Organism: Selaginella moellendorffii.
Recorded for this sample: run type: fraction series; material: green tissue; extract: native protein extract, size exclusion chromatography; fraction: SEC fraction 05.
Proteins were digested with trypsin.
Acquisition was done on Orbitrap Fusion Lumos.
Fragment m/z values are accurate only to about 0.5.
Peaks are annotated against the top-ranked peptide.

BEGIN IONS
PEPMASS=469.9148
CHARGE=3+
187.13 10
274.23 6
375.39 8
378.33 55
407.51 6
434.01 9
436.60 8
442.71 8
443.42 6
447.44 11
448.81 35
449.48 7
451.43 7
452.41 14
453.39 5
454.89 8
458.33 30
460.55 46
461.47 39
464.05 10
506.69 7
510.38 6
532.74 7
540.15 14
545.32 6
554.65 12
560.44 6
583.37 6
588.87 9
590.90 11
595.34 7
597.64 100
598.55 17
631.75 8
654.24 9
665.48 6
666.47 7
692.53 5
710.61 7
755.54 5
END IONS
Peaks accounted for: {"666.47": "y6", "540.15": "y9²⁺", "597.64": "y10²⁺", "654.24": "y11²⁺", "436.60": "y11³⁺", "458.33": "b4", "631.75": "b11²⁺", "448.81": "b8-H2O²⁺", "187.13": "a2", "464.05": "precursor-H2O³⁺"}
Likeliest peptide: TLDKHM[Oxidation]ATSLFK
Posterior probability: 99%
Formula: C62H102N16O19S | Share of listed intensity explained: 40% | Precursor neutral mass: 1406.723 Da